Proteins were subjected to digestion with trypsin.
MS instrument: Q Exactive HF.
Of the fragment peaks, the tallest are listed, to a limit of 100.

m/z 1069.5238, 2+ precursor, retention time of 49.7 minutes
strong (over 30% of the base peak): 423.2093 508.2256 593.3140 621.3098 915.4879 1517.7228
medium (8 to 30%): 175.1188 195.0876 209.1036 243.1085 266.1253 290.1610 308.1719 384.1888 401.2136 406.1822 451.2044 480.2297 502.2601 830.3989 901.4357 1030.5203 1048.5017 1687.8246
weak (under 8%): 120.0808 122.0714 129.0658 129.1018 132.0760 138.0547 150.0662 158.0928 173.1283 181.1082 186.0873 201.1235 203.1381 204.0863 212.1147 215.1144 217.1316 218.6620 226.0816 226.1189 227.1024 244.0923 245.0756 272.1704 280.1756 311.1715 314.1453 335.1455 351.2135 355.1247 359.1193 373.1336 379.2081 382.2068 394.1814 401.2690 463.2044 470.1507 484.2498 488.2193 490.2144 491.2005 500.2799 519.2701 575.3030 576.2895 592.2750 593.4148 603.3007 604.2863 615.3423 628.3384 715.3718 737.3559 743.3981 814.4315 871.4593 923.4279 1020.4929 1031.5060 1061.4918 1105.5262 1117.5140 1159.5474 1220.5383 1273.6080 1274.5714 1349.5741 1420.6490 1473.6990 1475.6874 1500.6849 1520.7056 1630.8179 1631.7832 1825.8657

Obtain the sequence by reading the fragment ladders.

For precursor m/z 1069.5238 and charge 2+: neutral mass 2137.033 Da.

The y ladder begins at 19.018 (water plus a proton) and is read from the C-terminus:
y1 175.1188: +156.1010 = R
y3 401.2136: +226.0948 = perhaps E + P (order unknown)
y4 502.2601: +101.0465 = T
y5 615.3423: +113.0822 = L/I
y6 743.3981: +128.0558 = Q
y7 814.4315: +71.0334 = A
y8 915.4879: +101.0564 = T
y9 1030.5203: +115.0324 = D
y10 1159.5474: +129.0271 = E
y11 1273.6080: +114.0606 = N
y13 1517.7228: +244.1148 = perhaps F + P, or L/I + M (order unknown)
y14 1630.8179: +113.0951 = L/I
y15 1687.8246: +57.0067 = G
From the final y ion to the full peptide (MH+): 450.22 = residues left unassigned

From a start of one proton (1.007), the b ions read from the N-terminal end:
b ion 243.1085: +242.1012 = perhaps N + Q (order unknown)
b ion 314.1453: +71.0368 = A
b ion 451.2044: +137.0591 = H
b ion 508.2256: +57.0212 = G
b ion 621.3098: +113.0842 = L/I

Sequence with mass gaps: {242.1012}AHGL{244.1148}NEDTAQLT{226.0948}R. L is written for L/I.

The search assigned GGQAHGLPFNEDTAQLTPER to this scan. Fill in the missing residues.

242.1012 = GGQ (calculated 242.102)
244.1148 = PF (calculated 244.121)
226.0948 = PE (calculated 226.095)
Its calculated mass is 2137.019 Da, and the precursor gives 2137.033.

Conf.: good, 90%
Marked peaks: immonium F (120.0808), y1-NH3 (158.0928), y1 (175.1188), int AH-CO (181.1082), int GQ (186.0873), int HG (195.0876), int AH (209.1036), a3 (215.1144), b3-NH3 (226.0816), int PE (227.1024), b3 (243.1085), int NE (244.0923), int ED (245.0756), int AHG (266.1253), int HGL (308.1719), b4 (314.1453), int NED (359.1193), int AHGL (379.2081), y3-NH3 (384.1888), int GQAH (394.1814), y3 (401.2136), a5 (423.2093), b5 (451.2044), a6 (480.2297), y4-H2O (484.2498), b6-H2O (490.2144), b6-NH3 (491.2005), y4 (502.2601), b6 (508.2256), a7 (593.3140), b7-H2O (603.3007), b7-NH3 (604.2863), y5 (615.3423), b7 (621.3098), y6 (743.3981), y7 (814.4315), y8 (915.4879), y9 (1030.5203), y10 (1159.5474), y11 (1273.6080), y13-NH3 (1500.6849), y13 (1517.7228), y14 (1630.8179), y15 (1687.8246)